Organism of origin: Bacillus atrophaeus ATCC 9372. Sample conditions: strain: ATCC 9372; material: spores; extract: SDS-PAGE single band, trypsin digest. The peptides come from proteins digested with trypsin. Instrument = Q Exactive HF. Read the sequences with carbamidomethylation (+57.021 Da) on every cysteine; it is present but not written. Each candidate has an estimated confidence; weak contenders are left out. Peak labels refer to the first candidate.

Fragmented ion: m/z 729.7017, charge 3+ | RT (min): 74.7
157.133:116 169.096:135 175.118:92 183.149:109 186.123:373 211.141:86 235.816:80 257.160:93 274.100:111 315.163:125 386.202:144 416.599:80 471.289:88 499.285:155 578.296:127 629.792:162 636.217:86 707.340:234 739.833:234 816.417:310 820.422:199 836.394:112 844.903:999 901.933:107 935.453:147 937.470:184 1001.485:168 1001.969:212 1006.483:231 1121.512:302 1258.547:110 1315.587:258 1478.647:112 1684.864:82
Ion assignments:
y14++	844.903
b2+	186.123
y9+	1121.512
y11+	1315.587
y12++	739.833
y5+	707.340
y8+	1006.483
y6+	820.422
y17++	1001.485
y10++	629.792
b5+	499.285
y7+	935.453
b4+	386.202
b2-NH3+	169.096
y4+	578.296
b3+	315.163
y14-NH3++	836.394
y12+	1478.647
internal LP-CO	183.149
y1+	175.118
a5+	471.289
internal LP	211.141
Suggested sequence: GKEALPIYGHDADIEQFQR
Match confidence: 99%
Modifications: none
Elemental formula: C97H147N27O31
Mass error: +3.5 ppm
Share of listed intensity explained: 75%
Bonds covered: 14 of 18
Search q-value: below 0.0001
Taxon: Bacillus atrophaeus
Neutral mass: 2186.083 Da